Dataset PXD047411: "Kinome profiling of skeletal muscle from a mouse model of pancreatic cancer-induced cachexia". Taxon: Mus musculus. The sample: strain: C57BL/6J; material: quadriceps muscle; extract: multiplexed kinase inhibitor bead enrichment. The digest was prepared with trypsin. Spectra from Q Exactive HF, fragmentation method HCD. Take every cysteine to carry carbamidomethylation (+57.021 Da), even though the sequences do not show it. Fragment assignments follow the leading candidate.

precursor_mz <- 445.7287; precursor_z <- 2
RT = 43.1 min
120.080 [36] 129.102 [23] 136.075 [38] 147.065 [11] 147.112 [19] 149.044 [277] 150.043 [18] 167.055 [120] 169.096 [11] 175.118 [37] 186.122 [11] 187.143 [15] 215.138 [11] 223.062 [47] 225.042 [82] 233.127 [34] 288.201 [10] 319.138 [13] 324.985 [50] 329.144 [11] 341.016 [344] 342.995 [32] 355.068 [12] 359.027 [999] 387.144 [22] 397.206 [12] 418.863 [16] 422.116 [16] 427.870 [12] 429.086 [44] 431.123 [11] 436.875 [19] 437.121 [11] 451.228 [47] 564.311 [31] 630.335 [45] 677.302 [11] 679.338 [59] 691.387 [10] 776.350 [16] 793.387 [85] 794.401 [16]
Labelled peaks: 175.118: y1, 630.335: y6, 793.387: y7, 397.206: y7 2+, 233.127: a2, 136.075: immonium Y
Best match: PYGGMLPR
Probability: 0.35
Could also be: none in contention